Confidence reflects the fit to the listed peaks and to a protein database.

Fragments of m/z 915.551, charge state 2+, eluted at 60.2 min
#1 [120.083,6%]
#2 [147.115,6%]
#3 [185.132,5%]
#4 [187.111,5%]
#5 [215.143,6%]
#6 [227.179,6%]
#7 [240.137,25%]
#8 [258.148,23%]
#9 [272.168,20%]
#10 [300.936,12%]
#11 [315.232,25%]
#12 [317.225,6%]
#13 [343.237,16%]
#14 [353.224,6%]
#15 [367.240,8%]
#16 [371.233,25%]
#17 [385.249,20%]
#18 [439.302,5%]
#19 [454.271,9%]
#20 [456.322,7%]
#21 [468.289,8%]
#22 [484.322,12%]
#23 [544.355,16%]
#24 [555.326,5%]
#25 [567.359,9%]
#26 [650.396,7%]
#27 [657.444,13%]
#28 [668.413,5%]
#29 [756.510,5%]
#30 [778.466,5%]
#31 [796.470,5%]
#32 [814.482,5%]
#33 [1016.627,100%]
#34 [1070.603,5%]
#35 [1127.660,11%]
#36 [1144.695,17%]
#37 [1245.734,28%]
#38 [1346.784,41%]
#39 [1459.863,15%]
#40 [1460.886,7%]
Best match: VSALLTTQPYVINLGLK, probability 99%
Modifications: none | Chemical formula: C85H144N20O24 | Explained intensity: 79% | Protein: Acyl-CoA synthetase FdrA (fdrA, A0AAW9K6I9) | Measured neutral mass: 1829.087 Da | Residues the ladder does not order: V1-S2, P9-Y10, N13-L14, G15-L16
Fragment assignments: y1 = 147.12, AL internal = 185.13, b2 = 187.11, LT internal = 215.14, LL internal = 227.18, b3-H2O = 240.14, b3 = 258.15, y3 = 317.23, a4 = 343.24, b4-H2O = 353.22, b4 = 371.23, SALL internal = 385.25, a5 = 456.32, b5 = 484.32, y5 = 544.36, b6-H2O = 567.36, y6 = 657.44, b7-H2O = 668.41, y7 = 756.51, y14-NH3++ = 778.47, b8-H2O = 796.47, b8 = 814.48, y9 = 1016.63, y10-NH3 = 1127.66, y10 = 1144.70, y11 = 1245.73, y12 = 1346.78, y13 = 1459.86

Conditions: Sample details: material: bacterial cells; medium: meat simulation medium; time: exponential growth phase. The proteins had been digested by trypsin. Instrument = Q Exactive HF-X; fragmentation = HCD.